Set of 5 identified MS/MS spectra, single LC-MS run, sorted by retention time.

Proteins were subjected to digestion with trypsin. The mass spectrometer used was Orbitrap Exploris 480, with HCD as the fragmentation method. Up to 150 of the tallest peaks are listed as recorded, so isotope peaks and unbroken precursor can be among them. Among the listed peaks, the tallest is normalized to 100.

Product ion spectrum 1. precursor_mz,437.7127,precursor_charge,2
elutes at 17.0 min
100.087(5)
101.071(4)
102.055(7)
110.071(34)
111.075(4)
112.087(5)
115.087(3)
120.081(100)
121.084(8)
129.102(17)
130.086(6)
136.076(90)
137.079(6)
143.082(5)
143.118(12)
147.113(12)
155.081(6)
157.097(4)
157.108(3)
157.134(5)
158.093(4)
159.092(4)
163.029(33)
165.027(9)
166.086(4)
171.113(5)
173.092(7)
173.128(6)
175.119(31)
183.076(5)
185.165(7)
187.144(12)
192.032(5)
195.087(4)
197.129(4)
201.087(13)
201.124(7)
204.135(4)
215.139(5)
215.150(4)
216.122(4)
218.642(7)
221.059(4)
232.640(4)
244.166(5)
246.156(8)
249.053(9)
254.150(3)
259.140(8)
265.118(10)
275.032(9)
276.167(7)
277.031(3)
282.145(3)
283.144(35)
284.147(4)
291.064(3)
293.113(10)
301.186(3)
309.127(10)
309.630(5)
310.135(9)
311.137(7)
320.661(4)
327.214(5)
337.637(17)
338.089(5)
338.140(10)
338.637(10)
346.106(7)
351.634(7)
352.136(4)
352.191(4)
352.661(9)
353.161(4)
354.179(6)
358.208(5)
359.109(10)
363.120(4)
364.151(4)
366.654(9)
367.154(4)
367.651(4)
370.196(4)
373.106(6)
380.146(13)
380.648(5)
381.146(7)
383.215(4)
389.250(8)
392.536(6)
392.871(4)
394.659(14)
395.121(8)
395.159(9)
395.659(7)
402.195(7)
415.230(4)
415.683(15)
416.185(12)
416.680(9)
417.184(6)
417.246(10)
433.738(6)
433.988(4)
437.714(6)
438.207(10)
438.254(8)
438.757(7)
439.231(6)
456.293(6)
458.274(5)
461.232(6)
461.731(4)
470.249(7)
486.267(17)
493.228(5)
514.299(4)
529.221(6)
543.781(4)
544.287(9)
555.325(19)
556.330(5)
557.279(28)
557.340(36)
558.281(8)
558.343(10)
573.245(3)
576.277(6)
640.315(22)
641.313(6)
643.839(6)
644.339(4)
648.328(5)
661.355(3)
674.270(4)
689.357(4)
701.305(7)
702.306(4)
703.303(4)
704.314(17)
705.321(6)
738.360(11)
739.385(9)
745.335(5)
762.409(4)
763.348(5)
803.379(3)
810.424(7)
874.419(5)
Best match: AVM(ox)SSHAR (prob. 98%)
Mods: oxidation on M3
Precursor error: -2.1 ppm
Explained intensity: 20%
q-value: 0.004
What each peak is: 110.071 = immonium H; 111.075 = immonium H isotope; 112.087 = immonium R-NH3; 143.118 = a2; 157.108 = y1-H2O; 158.093 = y1-NH3; 171.113 = b2; 175.119 = y1; 246.156 = y2; 254.150 = b3-CH4SO; 320.661 = y6-CH4SO^2; 352.661 = y6^2; 353.161 = y6^2 isotope; 370.196 = y7-CH4SO^2; 383.215 = y3; 402.195 = y7^2; 437.714 = prec^2; 470.249 = y4; 557.279 = y5; 558.281 = y5 isotope; 640.315 = y6-CH4SO; 641.313 = y6-CH4SO isotope; 704.314 = y6; 705.321 = y6 isotope; 739.385 = y7-CH4SO; 803.379 = y7; 874.419 = prec

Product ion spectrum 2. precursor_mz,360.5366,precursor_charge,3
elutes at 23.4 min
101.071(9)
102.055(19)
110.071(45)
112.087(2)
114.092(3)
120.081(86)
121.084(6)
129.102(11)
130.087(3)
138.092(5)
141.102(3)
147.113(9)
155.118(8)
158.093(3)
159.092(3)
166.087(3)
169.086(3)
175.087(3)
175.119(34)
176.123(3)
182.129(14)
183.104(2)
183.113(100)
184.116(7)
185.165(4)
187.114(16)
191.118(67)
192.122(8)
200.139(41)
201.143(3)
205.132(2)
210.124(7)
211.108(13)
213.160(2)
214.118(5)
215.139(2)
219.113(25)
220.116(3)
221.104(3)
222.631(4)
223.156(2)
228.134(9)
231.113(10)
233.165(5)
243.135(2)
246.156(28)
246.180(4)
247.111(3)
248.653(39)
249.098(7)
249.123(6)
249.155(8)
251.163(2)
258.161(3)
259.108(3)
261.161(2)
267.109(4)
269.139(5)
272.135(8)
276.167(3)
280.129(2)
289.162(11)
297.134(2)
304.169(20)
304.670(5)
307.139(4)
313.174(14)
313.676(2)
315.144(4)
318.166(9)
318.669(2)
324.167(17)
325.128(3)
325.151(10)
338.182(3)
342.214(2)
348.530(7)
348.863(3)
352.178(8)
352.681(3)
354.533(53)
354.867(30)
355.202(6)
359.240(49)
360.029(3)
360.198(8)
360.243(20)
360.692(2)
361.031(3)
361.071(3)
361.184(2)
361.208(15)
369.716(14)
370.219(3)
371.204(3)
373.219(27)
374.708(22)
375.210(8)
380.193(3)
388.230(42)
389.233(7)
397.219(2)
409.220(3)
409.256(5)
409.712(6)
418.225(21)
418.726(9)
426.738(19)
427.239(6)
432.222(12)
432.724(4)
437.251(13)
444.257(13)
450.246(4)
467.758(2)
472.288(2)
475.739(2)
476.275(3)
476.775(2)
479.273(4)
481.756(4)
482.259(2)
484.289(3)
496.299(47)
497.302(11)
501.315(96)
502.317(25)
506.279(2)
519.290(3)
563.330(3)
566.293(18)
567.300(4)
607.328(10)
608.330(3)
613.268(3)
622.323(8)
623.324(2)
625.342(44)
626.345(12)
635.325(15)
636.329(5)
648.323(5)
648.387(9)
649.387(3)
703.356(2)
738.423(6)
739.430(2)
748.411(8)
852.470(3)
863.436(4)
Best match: QVNIEHLAR (prob. 99%)
Mods: none
Precursor error: -0.3 ppm
Explained intensity: 42%
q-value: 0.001
What each peak is: 101.071 = a1; 102.055 = immonium E; 110.071 = immonium H; 112.087 = immonium R-NH3; 158.093 = y1-NH3; 175.119 = y1; 176.123 = y1 isotope; 200.139 = a2; 201.143 = a2 isotope; 210.124 = b2-H2O; 211.108 = b2-NH3; 214.118 = internal-VN; 215.139 = internal-IE-CO; 228.134 = b2; 243.135 = internal-IE; 246.156 = y2; 248.653 = y4^2; 249.098 = internal-EH-H2O; 249.155 = y4^2 isotope; 267.109 = internal-EH; 304.169 = y5-H2O^2; 304.670 = y5-H2O^2 isotope; 313.174 = y5^2; 313.676 = y5^2 isotope; 324.167 = b3-H2O; 325.151 = b3-NH3; 342.214 = y3-NH3; 352.178 = b6-H2O^2; 352.681 = b6-H2O^2 isotope; 354.533 = prec-H2O^3; 354.867 = prec-H2O^3 isotope; 355.202 = prec-H2O^3 2nd isotope; 369.716 = y6^2; 370.219 = y6^2 isotope; 380.193 = internal-IEH; 418.225 = y7-NH3^2; 418.726 = y7-NH3^2 isotope; 426.738 = y7^2; 427.239 = y7^2 isotope; 437.251 = b4-H2O; 467.758 = y8-NH3^2; 476.275 = y8^2; 476.775 = y8^2 isotope; 479.273 = y4-NH3; 496.299 = y4; 497.302 = y4 isotope; 566.293 = b5-H2O; 567.300 = b5-H2O isotope; 607.328 = y5-H2O; 608.330 = y5-H2O isotope; 625.342 = y5; 626.345 = y5 isotope; 703.356 = b6-H2O; 738.423 = y6; 739.430 = y6 isotope; 852.470 = y7

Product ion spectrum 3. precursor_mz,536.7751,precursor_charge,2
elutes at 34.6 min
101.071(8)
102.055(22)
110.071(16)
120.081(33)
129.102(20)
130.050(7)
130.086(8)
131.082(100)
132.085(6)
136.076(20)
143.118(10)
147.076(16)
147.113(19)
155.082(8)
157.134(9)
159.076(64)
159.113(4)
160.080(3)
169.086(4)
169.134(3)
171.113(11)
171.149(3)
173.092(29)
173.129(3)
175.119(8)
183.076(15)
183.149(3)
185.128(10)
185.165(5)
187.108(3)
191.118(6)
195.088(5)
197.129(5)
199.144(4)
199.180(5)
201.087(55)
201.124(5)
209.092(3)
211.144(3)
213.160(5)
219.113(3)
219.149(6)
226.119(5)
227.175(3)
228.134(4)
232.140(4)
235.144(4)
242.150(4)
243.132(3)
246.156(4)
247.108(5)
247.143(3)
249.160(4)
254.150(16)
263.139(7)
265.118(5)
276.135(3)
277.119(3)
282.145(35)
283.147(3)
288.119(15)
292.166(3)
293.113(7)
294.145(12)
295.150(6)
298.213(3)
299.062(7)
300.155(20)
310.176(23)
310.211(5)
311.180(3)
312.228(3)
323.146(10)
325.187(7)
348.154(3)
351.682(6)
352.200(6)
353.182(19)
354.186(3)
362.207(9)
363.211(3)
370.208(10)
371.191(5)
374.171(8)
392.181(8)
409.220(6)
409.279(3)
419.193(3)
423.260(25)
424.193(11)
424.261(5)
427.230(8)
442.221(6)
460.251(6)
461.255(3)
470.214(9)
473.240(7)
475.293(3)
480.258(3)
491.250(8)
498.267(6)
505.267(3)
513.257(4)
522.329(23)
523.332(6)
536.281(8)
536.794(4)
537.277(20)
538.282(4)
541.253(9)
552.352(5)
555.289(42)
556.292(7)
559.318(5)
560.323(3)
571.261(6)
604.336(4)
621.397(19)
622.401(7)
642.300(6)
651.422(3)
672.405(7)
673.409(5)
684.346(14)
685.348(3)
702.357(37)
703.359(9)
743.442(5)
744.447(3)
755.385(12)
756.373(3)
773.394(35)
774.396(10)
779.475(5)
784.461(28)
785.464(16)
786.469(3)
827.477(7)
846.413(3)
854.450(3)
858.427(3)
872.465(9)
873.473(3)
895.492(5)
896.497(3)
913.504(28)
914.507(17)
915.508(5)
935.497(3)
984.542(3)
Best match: EAVAFGAGHTL (prob. 99%)
Mods: none
Precursor error: +0.7 ppm
Explained intensity: 34%
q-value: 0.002
What each peak is: 102.055 = a1; 110.071 = immonium H; 120.081 = immonium F; 173.092 = a2; 183.076 = b2-H2O; 201.087 = b2; 242.150 = internal-AVA; 276.135 = internal-AFG; 282.145 = b3-H2O; 283.147 = b3-H2O isotope; 300.155 = b3; 323.146 = internal-GAGH; 351.682 = y7^2; 352.200 = y3-H2O; 353.182 = b4-H2O; 354.186 = b4-H2O isotope; 370.208 = y3; 371.191 = b4; 409.220 = y4-H2O; 427.230 = y4; 480.258 = y5-H2O; 498.267 = y5; 555.289 = y6; 556.292 = y6 isotope; 684.346 = y7-H2O; 685.348 = y7-H2O isotope; 702.357 = y7; 703.359 = y7 isotope; 755.385 = y8-H2O; 773.394 = y8; 774.396 = y8 isotope; 854.450 = y9-H2O; 872.465 = y9; 873.473 = y9 isotope

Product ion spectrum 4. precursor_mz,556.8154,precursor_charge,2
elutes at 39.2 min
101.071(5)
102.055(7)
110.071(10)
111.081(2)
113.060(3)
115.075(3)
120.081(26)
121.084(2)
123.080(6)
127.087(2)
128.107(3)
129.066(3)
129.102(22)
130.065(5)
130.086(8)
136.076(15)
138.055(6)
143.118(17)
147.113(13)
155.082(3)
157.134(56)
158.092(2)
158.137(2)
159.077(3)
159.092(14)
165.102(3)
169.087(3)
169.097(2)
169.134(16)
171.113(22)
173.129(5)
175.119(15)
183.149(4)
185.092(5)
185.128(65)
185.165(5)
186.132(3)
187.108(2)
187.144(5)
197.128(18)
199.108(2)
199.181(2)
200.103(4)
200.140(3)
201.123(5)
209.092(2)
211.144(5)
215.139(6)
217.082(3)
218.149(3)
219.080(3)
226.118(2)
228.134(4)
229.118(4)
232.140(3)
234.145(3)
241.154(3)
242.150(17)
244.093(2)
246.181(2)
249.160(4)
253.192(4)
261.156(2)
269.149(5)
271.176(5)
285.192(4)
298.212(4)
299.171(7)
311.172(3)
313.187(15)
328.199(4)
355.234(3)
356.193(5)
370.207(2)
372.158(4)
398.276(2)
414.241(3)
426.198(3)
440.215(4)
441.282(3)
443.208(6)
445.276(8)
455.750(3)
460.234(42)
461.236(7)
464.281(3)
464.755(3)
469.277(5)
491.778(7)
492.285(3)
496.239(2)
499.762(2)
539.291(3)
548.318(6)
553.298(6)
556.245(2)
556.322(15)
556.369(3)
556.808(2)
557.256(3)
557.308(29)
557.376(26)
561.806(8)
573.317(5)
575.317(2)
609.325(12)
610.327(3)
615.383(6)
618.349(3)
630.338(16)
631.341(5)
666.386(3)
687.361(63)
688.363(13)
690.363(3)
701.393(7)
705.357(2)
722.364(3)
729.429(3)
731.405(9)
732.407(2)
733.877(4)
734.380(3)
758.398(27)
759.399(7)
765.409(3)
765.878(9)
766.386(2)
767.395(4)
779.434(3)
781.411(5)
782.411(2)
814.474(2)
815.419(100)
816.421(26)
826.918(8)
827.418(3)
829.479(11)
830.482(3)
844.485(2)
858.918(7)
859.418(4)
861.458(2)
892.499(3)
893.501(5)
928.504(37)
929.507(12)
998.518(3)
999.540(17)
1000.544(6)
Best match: IALGAGGLPMGR (prob. 99%)
Mods: none
Precursor error: -0.9 ppm
Explained intensity: 52%
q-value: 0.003
What each peak is: 101.071 = internal-GA-CO; 129.066 = internal-GA; 143.118 = internal-LG-CO; 157.134 = a2; 158.092 = y1-NH3; 158.137 = a2 isotope; 171.113 = internal-LG; 175.119 = y1; 183.149 = internal-LP-CO; 185.128 = b2; 186.132 = b2 isotope; 211.144 = internal-LP; 228.134 = internal-GGL; 232.140 = y2; 242.150 = internal-ALG; 298.212 = b3; 299.171 = internal-LGAG; 313.187 = internal-ALGA; 355.234 = b4; 443.208 = y4-NH3; 460.234 = y4; 461.236 = y4 isotope; 464.755 = y10^2; 573.317 = y5; 630.338 = y6; 631.341 = y6 isotope; 687.361 = y7; 688.363 = y7 isotope; 758.398 = y8; 759.399 = y8 isotope; 815.419 = y9; 816.421 = y9 isotope; 928.504 = y10; 929.507 = y10 isotope; 999.540 = y11; 1000.544 = y11 isotope

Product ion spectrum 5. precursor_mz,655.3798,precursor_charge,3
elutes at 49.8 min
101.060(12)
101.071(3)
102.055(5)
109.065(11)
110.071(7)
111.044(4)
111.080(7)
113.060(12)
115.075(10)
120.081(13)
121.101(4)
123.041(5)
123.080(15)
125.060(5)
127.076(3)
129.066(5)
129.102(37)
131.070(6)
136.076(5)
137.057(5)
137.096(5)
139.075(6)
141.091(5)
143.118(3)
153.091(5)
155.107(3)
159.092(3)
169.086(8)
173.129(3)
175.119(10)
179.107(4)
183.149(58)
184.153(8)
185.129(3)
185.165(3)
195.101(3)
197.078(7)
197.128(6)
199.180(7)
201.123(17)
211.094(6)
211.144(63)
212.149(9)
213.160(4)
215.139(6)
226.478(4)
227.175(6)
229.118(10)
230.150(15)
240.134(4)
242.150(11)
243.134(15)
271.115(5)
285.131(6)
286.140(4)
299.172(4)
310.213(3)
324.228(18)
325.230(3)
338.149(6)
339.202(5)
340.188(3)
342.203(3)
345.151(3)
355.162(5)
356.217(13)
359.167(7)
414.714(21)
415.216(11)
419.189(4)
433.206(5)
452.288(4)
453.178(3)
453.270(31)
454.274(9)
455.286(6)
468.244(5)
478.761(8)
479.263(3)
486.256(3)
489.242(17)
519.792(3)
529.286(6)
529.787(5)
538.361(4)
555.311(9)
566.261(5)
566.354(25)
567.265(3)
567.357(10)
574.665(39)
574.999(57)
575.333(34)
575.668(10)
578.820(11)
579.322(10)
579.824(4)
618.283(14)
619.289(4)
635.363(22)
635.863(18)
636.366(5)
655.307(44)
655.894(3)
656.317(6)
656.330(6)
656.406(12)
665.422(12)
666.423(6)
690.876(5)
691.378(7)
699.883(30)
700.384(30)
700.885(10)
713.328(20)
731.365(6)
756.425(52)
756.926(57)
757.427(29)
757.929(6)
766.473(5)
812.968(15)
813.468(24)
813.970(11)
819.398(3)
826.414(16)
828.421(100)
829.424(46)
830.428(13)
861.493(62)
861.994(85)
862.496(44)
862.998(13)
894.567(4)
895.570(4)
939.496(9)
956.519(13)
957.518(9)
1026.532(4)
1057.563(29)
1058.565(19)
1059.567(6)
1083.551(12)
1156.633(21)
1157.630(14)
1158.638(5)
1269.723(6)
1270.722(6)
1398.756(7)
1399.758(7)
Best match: AGIPLIEIVTKPIEGAGER picked at isotope +1 (prob. 99%)
Mods: none
Explained intensity: 65%
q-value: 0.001
What each peak is: 101.071 = a2; 102.055 = immonium E; 129.066 = b2; 175.119 = y1; 242.150 = b3; 324.228 = internal-IPL; 325.230 = internal-IPL isotope; 339.202 = b4; 340.188 = internal-PIE; 342.203 = internal-EIV; 356.217 = internal-LIE; 414.714 = y8^2; 415.216 = y8^2 isotope; 452.288 = b5; 453.270 = internal-PLIE; 454.274 = internal-PLIE isotope; 455.286 = internal-IEIV; 468.244 = internal-PIEGA; 478.761 = y9^2; 479.263 = y9^2 isotope; 489.242 = y5; 529.286 = y10^2; 529.787 = y10^2 isotope; 566.354 = internal-PLIEI; 567.357 = internal-PLIEI isotope; 574.665 = y16^3; 574.999 = y16^3 isotope; 575.333 = y16^3 2nd isotope; 575.668 = y16^3 3rd isotope; 578.820 = y11^2; 579.322 = y11^2 isotope; 579.824 = y11^2 2nd isotope; 618.283 = y6; 619.289 = y6 isotope; 635.363 = y12^2; 635.863 = y12^2 isotope; 636.366 = y12^2 2nd isotope; 665.422 = internal-PLIEIV; 666.423 = internal-PLIEIV isotope; 690.876 = y13-H2O^2; 691.378 = y13-H2O^2 isotope; 699.883 = y13^2; 700.384 = y13^2 isotope; 700.885 = y13^2 2nd isotope; 731.365 = y7; 756.425 = y14^2; 756.926 = y14^2 isotope; 757.427 = y14^2 2nd isotope; 757.929 = y14^2 3rd isotope; 812.968 = y15^2; 813.468 = y15^2 isotope; 813.970 = y15^2 2nd isotope; 828.421 = y8; 829.424 = y8 isotope; 830.428 = y8 2nd isotope; 861.493 = y16^2; 861.994 = y16^2 isotope; 862.496 = y16^2 2nd isotope; 862.998 = y16^2 3rd isotope; 939.496 = y9-NH3; 956.519 = y9; 957.518 = y9 isotope; 1057.563 = y10; 1058.565 = y10 isotope; 1059.567 = y10 2nd isotope; 1156.633 = y11; 1157.630 = y11 isotope; 1158.638 = y11 2nd isotope; 1269.723 = y12; 1270.722 = y12 isotope; 1398.756 = y13; 1399.758 = y13 isotope